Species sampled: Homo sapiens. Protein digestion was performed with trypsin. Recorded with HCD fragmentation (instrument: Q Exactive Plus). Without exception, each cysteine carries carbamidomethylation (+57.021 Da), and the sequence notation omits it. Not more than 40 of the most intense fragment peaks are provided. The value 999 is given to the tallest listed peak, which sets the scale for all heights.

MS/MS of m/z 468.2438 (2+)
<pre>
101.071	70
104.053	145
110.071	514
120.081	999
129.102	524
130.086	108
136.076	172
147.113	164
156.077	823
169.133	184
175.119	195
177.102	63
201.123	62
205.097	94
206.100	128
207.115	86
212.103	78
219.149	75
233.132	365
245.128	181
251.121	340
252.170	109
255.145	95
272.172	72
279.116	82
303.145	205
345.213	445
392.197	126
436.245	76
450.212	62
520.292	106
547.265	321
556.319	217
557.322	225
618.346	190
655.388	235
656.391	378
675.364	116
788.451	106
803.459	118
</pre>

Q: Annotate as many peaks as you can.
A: 156.077 (y1) | 303.145 (y2) | 450.212 (y3) | 547.265 (y4) | 675.364 (y5) | 788.451 (y6) | 233.132 (a2) | 436.245 (p-CH4SO²⁺) | 245.128 (internal PF) | 392.197 (internal PFF) | 520.292 (internal KPFF) | 104.053 (Imm-M) | 110.071 (Imm-H) | 120.081 (Imm-F)

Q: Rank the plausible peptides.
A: M[Oxidation]IKPFFH
Match probability: 99%

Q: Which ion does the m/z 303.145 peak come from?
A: m/z 303.145 is assigned as y2, that is, the last 2 residues (FH), charge 1+.